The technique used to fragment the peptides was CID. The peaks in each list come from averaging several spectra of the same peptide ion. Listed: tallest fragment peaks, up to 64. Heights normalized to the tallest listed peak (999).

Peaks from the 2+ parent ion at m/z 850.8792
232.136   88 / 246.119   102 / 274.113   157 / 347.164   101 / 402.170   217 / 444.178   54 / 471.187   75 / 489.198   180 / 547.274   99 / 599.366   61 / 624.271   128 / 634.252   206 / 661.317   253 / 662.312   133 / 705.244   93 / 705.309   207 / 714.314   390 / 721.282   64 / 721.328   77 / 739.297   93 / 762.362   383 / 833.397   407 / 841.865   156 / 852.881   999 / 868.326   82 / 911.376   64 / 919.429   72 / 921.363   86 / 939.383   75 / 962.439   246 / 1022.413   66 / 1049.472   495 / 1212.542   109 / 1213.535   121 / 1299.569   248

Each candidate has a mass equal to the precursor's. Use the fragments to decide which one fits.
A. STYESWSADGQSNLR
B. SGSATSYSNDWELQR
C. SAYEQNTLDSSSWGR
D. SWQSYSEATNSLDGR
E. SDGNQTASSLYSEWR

Answer: D
In terms of matched b and y ions, the counts are 0 for A, 0 for B, 2 for C, 17 for D and 1 for E.

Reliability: 99%
Peaks accounted for: 1049.472 [y10] | 833.397 [y8] | 714.314 [y13^2] | 762.362 [y7] | 661.317 [y6] | 1299.569 [y12] | 962.439 [y9] | 402.170 [b3] | 705.309 [y13-H2O^2] | 634.252 [b5-H2O] | 489.198 [b4] | 274.113 [b2] | 841.865 [parent-H2O^2] | 662.312 [y6 iso1] | 1213.535 [y11 iso1] | 1212.542 [y11] | 246.119 [a2] | 347.164 [y3] | 547.274 [y5] | 739.297 [b6] | 232.136 [y2] | 921.363 [b8-H2O] | 868.326 [b7] | 939.383 [b8] | 471.187 [b4-H2O] | 1022.413 [b9-H2O] | 911.376 [a8] | 721.282 [b6-H2O]